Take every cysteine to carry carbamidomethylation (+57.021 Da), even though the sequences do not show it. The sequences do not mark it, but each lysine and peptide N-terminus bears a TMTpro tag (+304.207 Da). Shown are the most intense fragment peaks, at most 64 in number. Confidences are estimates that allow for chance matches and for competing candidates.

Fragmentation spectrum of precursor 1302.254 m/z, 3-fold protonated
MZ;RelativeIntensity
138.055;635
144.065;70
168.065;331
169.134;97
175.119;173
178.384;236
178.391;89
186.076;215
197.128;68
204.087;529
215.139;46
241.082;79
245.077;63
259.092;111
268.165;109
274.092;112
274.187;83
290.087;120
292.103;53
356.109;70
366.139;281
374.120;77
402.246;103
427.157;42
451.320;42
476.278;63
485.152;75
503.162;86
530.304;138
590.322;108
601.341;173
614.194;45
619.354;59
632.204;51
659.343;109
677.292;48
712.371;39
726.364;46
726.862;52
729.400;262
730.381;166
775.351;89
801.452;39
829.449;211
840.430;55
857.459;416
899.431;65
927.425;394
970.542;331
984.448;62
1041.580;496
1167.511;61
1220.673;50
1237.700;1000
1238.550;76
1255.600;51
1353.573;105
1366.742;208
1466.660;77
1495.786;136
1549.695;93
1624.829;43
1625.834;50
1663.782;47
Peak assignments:
  169.134 int(PV-CO)
  175.119 y_1+
  197.128 int(PV)
  215.139 int(LT)
  241.082 int(EE-H2O)
  245.077 int(ED)
  259.092 int(EE)
  268.165 int(PVA)
  274.187 y_2+
  356.109 int(EED-H2O)
  374.120 int(EED)
  402.246 y_3+
  476.278 b_2+
  503.162 int(EEDE)
  530.304 y_4+
  590.322 b_3+
  601.341 y_5+
  619.354 y_11++
  659.343 b_4-H3PO4+
  712.371 y_6-NH3+
  729.400 y_6+
  730.381 b_5-H3PO4+
  829.449 b_6-H3PO4+
  840.430 y_7-NH3+
  857.459 y_7+
  899.431 a_6+
  927.425 b_6+
  970.542 y_8+
  984.448 b_7+
  1041.580 y_9+
  1167.511 b_9-H3PO4+
  1220.673 y_11-NH3+
  1237.700 y_11+
  1238.550 b_10-H3PO4+
  1353.573 b_11-H3PO4+
  1366.742 y_12+
  1466.660 b_12-H3PO4+
  1495.786 y_13+
  1624.829 y_14+
  1625.834 y_14+ isotope
Leading candidate: GNNS(+79.97)AVGS(+79.97)NADLTIEEDEEEEPVALQQAQQVR
Chance of being right: 99%
Molecular formula: C148[13C]7H253N43[15N]2O68P2
Calculated monoisotopic mass: 3903.7373 Da
Share of listed intensity explained: 64%
Species: Mus musculus
Stretches of unproven order: G1-N2, S4-V6, S8-E18, P22-V23

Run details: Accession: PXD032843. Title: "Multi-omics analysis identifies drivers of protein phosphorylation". Species sampled: Mus musculus. Conditions of this sample: strain: Collaborative Cross strains (mixed in multiplex); material: kidney; treatment: fasted 6 hours; extract: Fe-NTA phosphopeptide enrichment; multiplexed samples: male and female mice of 58 Collaborative Cross strains plus pooled reference. Digested with trypsin. Fragmented by HCD.